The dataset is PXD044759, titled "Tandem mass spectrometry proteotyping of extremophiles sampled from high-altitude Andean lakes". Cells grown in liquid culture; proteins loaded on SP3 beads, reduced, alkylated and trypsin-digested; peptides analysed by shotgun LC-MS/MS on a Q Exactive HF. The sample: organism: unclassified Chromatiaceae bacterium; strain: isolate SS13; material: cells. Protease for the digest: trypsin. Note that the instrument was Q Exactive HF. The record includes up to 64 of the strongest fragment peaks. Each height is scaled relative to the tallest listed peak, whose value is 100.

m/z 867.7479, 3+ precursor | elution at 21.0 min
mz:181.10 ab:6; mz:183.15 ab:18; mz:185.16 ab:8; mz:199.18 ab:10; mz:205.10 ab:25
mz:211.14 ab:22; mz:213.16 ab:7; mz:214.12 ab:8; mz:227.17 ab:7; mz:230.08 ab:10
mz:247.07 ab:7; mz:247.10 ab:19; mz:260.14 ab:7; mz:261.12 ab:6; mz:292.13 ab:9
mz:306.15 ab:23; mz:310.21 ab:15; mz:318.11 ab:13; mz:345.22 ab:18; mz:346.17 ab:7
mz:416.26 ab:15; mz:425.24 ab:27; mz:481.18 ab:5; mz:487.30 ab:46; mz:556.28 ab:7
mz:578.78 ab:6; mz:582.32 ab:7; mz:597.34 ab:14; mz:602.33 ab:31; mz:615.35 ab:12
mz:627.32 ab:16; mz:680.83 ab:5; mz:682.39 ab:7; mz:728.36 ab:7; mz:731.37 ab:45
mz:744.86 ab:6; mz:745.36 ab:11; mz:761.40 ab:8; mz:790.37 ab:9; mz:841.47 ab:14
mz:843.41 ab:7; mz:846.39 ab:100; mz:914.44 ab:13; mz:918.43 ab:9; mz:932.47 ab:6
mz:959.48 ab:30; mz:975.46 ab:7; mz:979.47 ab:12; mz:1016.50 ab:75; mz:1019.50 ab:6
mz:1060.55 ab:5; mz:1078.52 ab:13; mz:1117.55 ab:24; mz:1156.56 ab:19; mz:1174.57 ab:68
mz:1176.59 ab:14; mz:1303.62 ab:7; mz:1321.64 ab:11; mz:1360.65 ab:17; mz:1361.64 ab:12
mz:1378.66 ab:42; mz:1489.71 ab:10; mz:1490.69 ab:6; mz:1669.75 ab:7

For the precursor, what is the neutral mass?
Take the m/z, subtract 1.00728, multiply what remains by 3, and you get 2600.222 Da.

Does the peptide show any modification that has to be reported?
No reportable modification.

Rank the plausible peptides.
GFTPLVDMAYQGFGTGLDEDAAGLR 99%

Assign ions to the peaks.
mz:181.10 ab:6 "unassigned"; mz:183.15 ab:18 "internal PL-CO"; mz:185.16 ab:8 "internal LV-CO"; mz:199.18 ab:10 "unassigned"; mz:205.10 ab:25 "b(2)"
mz:211.14 ab:22 "internal PL"; mz:213.16 ab:7 "internal LV"; mz:214.12 ab:8 "unassigned"; mz:227.17 ab:7 "unassigned"; mz:230.08 ab:10 "unassigned"
mz:247.07 ab:7 "internal DM"; mz:247.10 ab:19 "unassigned"; mz:260.14 ab:7 "unassigned"; mz:261.12 ab:6 "unassigned"; mz:292.13 ab:9 "internal YQ"
mz:306.15 ab:23 "b(3)"; mz:310.21 ab:15 "internal PLV"; mz:318.11 ab:13 "internal DMA"; mz:345.22 ab:18 "y(3)"; mz:346.17 ab:7 "unassigned"
mz:416.26 ab:15 "y(4)"; mz:425.24 ab:27 "internal PLVD"; mz:481.18 ab:5 "internal DMAY"; mz:487.30 ab:46 "y(5)"; mz:556.28 ab:7 "internal PLVDM"
mz:578.78 ab:6 "y(12)-H2O 2+"; mz:582.32 ab:7 "unassigned"; mz:597.34 ab:14 "b(6)-H2O"; mz:602.33 ab:31 "y(6)"; mz:615.35 ab:12 "b(6)"
mz:627.32 ab:16 "internal PLVDMA"; mz:680.83 ab:5 "y(14)-H2O 2+"; mz:682.39 ab:7 "unassigned"; mz:728.36 ab:7 "unassigned"; mz:731.37 ab:45 "y(7)"
mz:744.86 ab:6 "y(15)-H2O 2+"; mz:745.36 ab:11 "y(15)-NH3 2+"; mz:761.40 ab:8 "unassigned"; mz:790.37 ab:9 "unassigned"; mz:841.47 ab:14 "unassigned"
mz:843.41 ab:7 "b(8)-H2O"; mz:846.39 ab:100 "y(8)"; mz:914.44 ab:13 "b(9)-H2O"; mz:918.43 ab:9 "unassigned"; mz:932.47 ab:6 "unassigned"
mz:959.48 ab:30 "y(9)"; mz:975.46 ab:7 "unassigned"; mz:979.47 ab:12 "unassigned"; mz:1016.50 ab:75 "y(10)"; mz:1019.50 ab:6 "unassigned"
mz:1060.55 ab:5 "unassigned"; mz:1078.52 ab:13 "unassigned"; mz:1117.55 ab:24 "y(11)"; mz:1156.56 ab:19 "y(12)-H2O"; mz:1174.57 ab:68 "y(12)"
mz:1176.59 ab:14 "unassigned"; mz:1303.62 ab:7 "y(13)-H2O"; mz:1321.64 ab:11 "y(13)"; mz:1360.65 ab:17 "y(14)-H2O"; mz:1361.64 ab:12 "y(14)-NH3"
mz:1378.66 ab:42 "y(14)"; mz:1489.71 ab:10 "unassigned"; mz:1490.69 ab:6 "unassigned"; mz:1669.75 ab:7 "unassigned"

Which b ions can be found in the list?
b2, b3 and b6.

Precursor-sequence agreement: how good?
Compared with the calculated m/z (867.7478), the error amounts to +0.1 ppm.

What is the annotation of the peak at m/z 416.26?
m/z 416.26 represents y(4), namely the last 4 residues (AGLR), charge 1+.

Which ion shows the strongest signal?
The m/z 846.39 peak is y(8), meaning the last 8 residues (DEDAAGLR), charge 1+.